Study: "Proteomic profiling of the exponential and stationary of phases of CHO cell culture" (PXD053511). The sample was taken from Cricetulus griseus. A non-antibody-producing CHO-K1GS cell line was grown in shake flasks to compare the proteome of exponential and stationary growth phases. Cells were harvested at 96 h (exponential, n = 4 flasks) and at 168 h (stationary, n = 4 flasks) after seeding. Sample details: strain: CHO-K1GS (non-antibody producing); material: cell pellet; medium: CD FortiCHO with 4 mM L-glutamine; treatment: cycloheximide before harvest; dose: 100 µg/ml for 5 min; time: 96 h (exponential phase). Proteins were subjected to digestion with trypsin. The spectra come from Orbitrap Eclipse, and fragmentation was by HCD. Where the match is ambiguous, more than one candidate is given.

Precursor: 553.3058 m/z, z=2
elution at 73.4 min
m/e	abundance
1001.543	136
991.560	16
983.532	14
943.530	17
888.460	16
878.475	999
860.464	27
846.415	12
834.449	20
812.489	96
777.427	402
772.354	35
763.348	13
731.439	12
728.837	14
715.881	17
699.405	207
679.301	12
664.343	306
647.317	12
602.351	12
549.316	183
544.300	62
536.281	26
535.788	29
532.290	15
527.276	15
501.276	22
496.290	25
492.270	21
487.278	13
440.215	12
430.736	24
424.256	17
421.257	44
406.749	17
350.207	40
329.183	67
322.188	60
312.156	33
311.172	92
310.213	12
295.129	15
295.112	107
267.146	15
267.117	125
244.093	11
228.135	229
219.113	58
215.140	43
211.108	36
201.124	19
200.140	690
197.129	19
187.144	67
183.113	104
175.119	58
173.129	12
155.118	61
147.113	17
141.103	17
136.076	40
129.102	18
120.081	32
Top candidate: NLTLDQVFR
Posterior probability: 99%
Mods: none
Calculated monoisotopic mass: 1104.5928 Da
Explained intensity: 71%
Cleavages seen: 8 of 8
Order not fixed by the main ion series: none
Peaks accounted for: {"120.081": "imm. F", "175.119": "y(1)", "187.144": "internal LT-CO", "197.129": "internal LT-H2O", "200.140": "a(2)", "211.108": "b(2)-NH3", "215.140": "internal LT", "228.135": "b(2)", "244.093": "internal DQ", "311.172": "b(3)-H2O", "312.156": "b(3)-NH3", "322.188": "y(2)", "329.183": "b(3)", "421.257": "y(3)", "424.256": "b(4)-H2O", "430.736": "y(7)-H2O 2+", "487.278": "y(8)-H2O 2+", "532.290": "y(4)-NH3", "544.300": "precursor-H2O 2+", "549.316": "y(4)", "647.317": "y(5)-NH3", "664.343": "y(5)", "777.427": "y(6)", "860.464": "y(7)-H2O", "878.475": "y(7)", "991.560": "y(8)"}